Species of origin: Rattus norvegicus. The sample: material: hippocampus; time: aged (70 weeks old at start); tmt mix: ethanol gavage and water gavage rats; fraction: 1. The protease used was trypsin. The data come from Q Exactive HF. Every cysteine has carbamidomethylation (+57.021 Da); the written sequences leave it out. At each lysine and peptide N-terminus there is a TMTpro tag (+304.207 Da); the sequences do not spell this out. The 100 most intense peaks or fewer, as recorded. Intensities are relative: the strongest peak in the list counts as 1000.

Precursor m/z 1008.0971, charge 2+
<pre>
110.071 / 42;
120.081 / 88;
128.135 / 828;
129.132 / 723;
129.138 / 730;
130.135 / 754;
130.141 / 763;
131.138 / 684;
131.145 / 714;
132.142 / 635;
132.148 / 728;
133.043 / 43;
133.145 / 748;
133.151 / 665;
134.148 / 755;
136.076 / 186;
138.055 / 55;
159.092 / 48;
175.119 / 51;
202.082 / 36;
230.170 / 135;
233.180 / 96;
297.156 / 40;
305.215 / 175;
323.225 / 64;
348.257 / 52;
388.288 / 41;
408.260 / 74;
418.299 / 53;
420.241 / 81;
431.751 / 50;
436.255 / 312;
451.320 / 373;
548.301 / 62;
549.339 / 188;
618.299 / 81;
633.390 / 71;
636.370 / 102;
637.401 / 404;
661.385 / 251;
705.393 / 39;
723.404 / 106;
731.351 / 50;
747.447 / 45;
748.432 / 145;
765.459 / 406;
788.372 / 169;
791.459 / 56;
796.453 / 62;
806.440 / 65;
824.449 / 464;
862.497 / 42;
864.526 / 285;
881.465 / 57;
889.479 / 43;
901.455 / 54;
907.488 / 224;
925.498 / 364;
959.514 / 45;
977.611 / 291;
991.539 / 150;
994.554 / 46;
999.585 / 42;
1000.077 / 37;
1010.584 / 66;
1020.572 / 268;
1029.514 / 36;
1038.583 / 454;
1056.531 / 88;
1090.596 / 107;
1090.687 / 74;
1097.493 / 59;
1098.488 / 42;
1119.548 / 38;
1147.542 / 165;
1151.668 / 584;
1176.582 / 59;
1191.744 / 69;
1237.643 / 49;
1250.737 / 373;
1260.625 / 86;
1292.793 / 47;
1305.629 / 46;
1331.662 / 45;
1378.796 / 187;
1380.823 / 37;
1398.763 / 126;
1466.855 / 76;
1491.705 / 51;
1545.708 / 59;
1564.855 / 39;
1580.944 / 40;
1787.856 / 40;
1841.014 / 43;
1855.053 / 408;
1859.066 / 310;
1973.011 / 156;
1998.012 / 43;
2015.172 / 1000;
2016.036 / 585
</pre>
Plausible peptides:
- MLSSTTILVQWK [99%]
PTMs: only the fixed ones
Formula: C80[13C]14H157N17[15N]4O24S
Precursor error: +0.7 ppm
Matched intensity: 71%
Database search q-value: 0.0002
Order not fixed by the main ion series: none
Peak labels: 128.135 is tag reporter, 129.132 is tag reporter, 129.138 is tag reporter, 130.135 is tag reporter, 130.141 is tag reporter, 131.138 is tag reporter, 131.145 is tag reporter, 132.142 is tag reporter, 132.148 is tag reporter, 133.145 is tag reporter, 133.151 is tag reporter, 134.148 is tag reporter, 159.092 is immonium W, 305.215 is tag ion, 408.260 is a1, 436.255 is b1, 451.320 is y1, 549.339 is b2, 636.370 is b3, 637.401 is y2, 705.393 is b4-H2O, 723.404 is b4, 747.447 is y3-H2O, 748.432 is y3-NH3, 765.459 is y3, 796.453 is a5, 806.440 is b5-H2O, 824.449 is b5, 864.526 is y4, 907.488 is b6-H2O, 925.498 is b6, 977.611 is y5, 999.585 is p-NH3^2, 1010.584 is a7, 1020.572 is b7-H2O, 1038.583 is b7, 1090.687 is y6, 1151.668 is b8, 1191.744 is y7, 1250.737 is b9, 1292.793 is y8, 1378.796 is b10, 1466.855 is y10